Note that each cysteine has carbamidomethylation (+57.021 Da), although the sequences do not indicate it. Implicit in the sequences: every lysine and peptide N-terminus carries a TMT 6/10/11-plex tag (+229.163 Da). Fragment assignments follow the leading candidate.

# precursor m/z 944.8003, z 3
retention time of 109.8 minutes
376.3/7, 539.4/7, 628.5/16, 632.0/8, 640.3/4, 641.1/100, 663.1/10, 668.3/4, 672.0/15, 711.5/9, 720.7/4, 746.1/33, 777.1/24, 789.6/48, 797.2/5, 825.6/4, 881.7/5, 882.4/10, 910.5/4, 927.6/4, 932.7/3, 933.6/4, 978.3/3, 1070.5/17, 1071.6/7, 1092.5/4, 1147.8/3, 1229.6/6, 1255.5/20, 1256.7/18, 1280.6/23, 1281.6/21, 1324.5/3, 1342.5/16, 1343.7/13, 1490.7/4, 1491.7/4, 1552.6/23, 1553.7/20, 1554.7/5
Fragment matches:
y1	376.3
y2	539.4
b8(2+)	628.5
y9(2+)	641.1
y3	668.3
b9(2+)	672.0
b10-H2O(2+)	711.5
y11(2+)	746.1
b11(2+)	777.1
y12(2+)	789.6
y4	797.2
b12(2+)	825.6
b13(2+)	882.4
b14(2+)	910.5
b6	978.3
y7	1070.5
y7 13C	1071.6
b7	1092.5
b8	1255.5
y9	1280.6
y9 13C	1281.6
b9-H2O	1324.5
b9	1342.5
b9 13C	1343.7
y11	1490.7
y11 13C	1491.7
b11	1552.6
b11 13C	1553.7
Call: DIFEEDNYSPIPIGSEEEYK
Match confidence: very high
Chemical formula: C122[13C]8H192N24[15N]2O44 | Monoisotopic mass: 2831.3795 Da | Precursor mass error: -0.1 ppm | Protein: Exocyst complex component 6 (Exoc6, Q8R313) | Species: Mus musculus | Order taken from the database: D1-D6, P10-I11, S15-E16

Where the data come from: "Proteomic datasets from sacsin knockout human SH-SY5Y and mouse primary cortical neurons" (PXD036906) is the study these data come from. Sample: Mus musculus. Proteins were cut into peptides with trypsin. Which fragmentation method? CID. Low-resolution MS/MS; allow 0.5 m/z on fragment masses.